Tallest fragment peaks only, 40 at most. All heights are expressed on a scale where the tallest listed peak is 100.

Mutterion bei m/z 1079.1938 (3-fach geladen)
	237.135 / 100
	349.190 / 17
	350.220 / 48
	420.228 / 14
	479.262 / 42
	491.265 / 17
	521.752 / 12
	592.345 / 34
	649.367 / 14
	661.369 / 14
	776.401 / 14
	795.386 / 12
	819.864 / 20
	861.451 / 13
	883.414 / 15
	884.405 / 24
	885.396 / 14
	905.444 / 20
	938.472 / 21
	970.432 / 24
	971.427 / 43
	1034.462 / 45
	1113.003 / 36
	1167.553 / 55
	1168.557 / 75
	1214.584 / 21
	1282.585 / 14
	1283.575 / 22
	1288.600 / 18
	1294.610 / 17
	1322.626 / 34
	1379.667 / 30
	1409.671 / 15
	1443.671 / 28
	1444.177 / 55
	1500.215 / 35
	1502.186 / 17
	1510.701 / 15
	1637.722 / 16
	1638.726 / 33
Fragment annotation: 349.190: y3, 420.228: y4, 491.265: y5, 661.369: y7, 776.401: y8, 905.444: y9, 521.752: y10^2, 1214.584: y12, 795.386: y15^2, 1322.626: y26^2, 1443.671: y28^2, 1500.215: y29^2, 237.135: b2, 350.220: b3, 479.262: b4, 592.345: b5, 649.367: b6, 861.451: b8, 1444.177: y28^2+i
Possible identities: {"VHIEIGPDGRVTGEADVEFATHEDAVAAMAK": "confident"}
Mods: none | Formula: C139H219N39O48S | Calculated monoisotopic mass: 3234.5615 Da | Error: -0.6 ppm | Intensity explained: 49% | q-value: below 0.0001 | Protein match: Heterogeneous nuclear ribonucleoprotein H2 (Hnrnph2, P70333) | Residues: 317-347 | Measured neutral mass: 3234.560 Da | Residues the ladder does not order: V1-H2, P7-D8, G9-D16, V17-F19, A20-T21, A25-V26, M29-K31

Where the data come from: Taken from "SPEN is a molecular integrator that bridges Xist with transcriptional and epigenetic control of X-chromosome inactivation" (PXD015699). The sample originates from Mus musculus. The sample: material: nuclear extract; extract: GFP-trap immunoprecipitate. Proteins were cut into peptides with trypsin. Which instrument and fragmentation? Q Exactive HF-X and HCD.